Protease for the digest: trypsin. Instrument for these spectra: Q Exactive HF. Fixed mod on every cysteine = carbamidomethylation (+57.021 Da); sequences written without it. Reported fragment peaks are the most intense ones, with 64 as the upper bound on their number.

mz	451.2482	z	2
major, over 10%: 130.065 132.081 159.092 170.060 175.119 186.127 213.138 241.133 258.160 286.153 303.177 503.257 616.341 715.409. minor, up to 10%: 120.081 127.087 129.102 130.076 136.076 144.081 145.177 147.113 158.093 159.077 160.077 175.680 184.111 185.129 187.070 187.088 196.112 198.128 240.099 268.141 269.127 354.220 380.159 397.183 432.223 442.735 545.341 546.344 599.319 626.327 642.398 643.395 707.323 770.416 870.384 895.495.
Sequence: WVLAEQR
Confidence in the match: 99%
Theoretical neutral mass: 900.4818 Da
Precursor mass error: +0.1 ppm
Share of listed intensity explained: 63%
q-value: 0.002
Precursor neutral mass: 900.482 Da
Peaks accounted for: 175.12 y1 +R, 303.18 y2 +Q, 432.22 y3 +E, 503.26 y4 +A, 616.34 y5 +L, 715.41 y6 +V, 286.15 b2 +WV, 599.32 b5 +LAE, 158.09 y1-NH3, 268.14 b2-H2O, 258.16 a2, 442.74 prec-NH3 2+, 185.13 LA internal, 159.09 imm W